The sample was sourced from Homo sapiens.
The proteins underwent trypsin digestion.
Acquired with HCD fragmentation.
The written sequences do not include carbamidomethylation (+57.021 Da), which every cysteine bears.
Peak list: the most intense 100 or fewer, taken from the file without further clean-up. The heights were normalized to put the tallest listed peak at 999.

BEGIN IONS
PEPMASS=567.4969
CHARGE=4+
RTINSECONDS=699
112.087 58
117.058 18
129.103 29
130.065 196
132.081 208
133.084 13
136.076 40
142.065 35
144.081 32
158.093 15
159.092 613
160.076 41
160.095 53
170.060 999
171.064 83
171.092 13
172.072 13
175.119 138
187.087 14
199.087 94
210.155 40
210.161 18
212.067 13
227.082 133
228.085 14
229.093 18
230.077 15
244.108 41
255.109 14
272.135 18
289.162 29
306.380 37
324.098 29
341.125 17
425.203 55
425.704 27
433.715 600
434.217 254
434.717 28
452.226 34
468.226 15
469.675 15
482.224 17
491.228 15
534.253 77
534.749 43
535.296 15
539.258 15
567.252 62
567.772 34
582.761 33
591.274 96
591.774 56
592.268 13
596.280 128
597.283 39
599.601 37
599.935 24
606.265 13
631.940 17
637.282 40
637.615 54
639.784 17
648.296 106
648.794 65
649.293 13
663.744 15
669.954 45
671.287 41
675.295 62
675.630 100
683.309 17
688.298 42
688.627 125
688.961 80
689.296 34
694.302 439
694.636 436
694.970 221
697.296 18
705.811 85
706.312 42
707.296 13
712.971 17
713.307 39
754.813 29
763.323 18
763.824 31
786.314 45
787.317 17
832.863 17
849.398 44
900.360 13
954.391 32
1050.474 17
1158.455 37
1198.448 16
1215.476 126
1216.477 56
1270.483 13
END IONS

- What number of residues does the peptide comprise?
  Length: 19 residues.

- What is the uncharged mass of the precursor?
  With 1.00728 as the proton mass, (m/z − 1.00728) × 4 = 2265.958 Da.

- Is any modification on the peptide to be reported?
  Yes, it bears deamidation on N8.

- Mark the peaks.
  y1 +R = 175.119, y2 +N = 289.162, y3 +Y = 452.226, y4 +S = 539.258, y5 +G = 596.280, y7^2+ +NR = 433.715, y9^2+ +SN = 534.253, y10^2+ +N = 591.274, y11^2+ +N = 648.296, y12^2+ +N[Deamidated] = 705.811, y13^2+ +D = 763.323, y16^3+ +NNR = 637.282, y17^3+ +N = 675.295, y18^3+ +G = 694.302, b2 +WG = 244.108, y1-17 = 158.093, y2-17 = 272.135, y3-18 = 434.217, y7-17 = 849.398, y7-17^2+ = 425.203, y8-17^2+ = 482.224, y9-17 = 1050.474, y10-17^2+ = 582.761, y11-17^2+ = 639.784, y12-17^2+ = 697.296, y13-17^2+ = 754.813, y14-17^2+ = 832.863, b3-17 = 341.125, b8-18 = 954.391, b11-17 = 1270.483, GN internal = 172.072, NN internal = 229.093, N[Deamidated]N internal = 230.077, imm R-17 = 112.087, imm Y = 136.076, imm W = 159.092, imm W isotope = 160.095, y7-17^2+ isotope = 425.704, y10^2+ isotope = 591.774, y5 isotope = 597.283, y16^3+ isotope = 637.615, y11^2+ isotope = 648.794, y11^2+ 2nd isotope = 649.293, y17^3+ isotope = 675.630, y18^3+ isotope = 694.636, y18^3+ 2nd isotope = 694.970, y12^2+ isotope = 706.312, y13^2+ isotope = 763.824

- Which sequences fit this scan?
  WGNNNRDN[Deamidated]NNSNNRGSYNR
How sure: very likely, 90%
Not ruled out: none in contention

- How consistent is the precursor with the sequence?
  m/z calculated: 567.4975. Resulting error: -1.0 ppm.

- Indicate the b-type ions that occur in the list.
  b2.

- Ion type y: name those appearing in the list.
  y1, y2, y3, y4, y5, y7, y9, y10, y11, y12, y13, y16, y17 and y18.